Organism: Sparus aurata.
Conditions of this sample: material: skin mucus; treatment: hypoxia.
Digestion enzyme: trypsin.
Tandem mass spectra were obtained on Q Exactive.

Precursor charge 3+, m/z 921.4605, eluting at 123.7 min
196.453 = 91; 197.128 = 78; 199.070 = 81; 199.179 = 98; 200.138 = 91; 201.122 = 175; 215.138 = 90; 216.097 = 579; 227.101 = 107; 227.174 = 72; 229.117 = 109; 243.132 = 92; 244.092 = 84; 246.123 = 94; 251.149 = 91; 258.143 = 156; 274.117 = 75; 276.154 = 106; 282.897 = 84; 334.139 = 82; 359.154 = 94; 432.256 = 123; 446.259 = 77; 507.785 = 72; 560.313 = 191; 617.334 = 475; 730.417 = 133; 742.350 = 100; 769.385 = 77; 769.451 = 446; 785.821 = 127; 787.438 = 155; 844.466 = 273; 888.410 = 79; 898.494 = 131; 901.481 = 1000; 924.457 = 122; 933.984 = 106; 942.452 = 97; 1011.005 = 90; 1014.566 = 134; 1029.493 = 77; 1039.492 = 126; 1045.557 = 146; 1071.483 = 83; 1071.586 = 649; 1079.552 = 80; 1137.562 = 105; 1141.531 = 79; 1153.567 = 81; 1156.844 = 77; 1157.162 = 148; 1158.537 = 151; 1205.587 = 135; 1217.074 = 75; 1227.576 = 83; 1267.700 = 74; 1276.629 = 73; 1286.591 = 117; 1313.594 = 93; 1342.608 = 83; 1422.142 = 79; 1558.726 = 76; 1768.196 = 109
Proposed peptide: AYHEQLTVSEITNAC[+57.0215]FEPANQLVK 90%
Chemical formula: C121H188N32O40S
Precursor error: +7.8 ppm
Backbone bonds with an ion: 9 of 23
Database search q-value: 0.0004
Order taken from the database: A1-L6, T7-V8, I11-N13, P18-K24
Fragment assignments:
  742.35 b6
  769.45 y7
  898.49 y8
  924.46 b8-18
  942.45 b8
  1011.01 y18^2+
  1029.49 b9
  1045.56 y9
  1158.54 b10
  1205.59 y10
  1276.63 y11
Likely interfering peptide: TSTSYSFRSSSGGTGGGIGLGGGLGGAGTVR [z=3] - y4 432.26, y6 560.31, y7 617.33, y8 730.42, y9 787.44, y11 901.48, y12 1014.57, y13 1071.59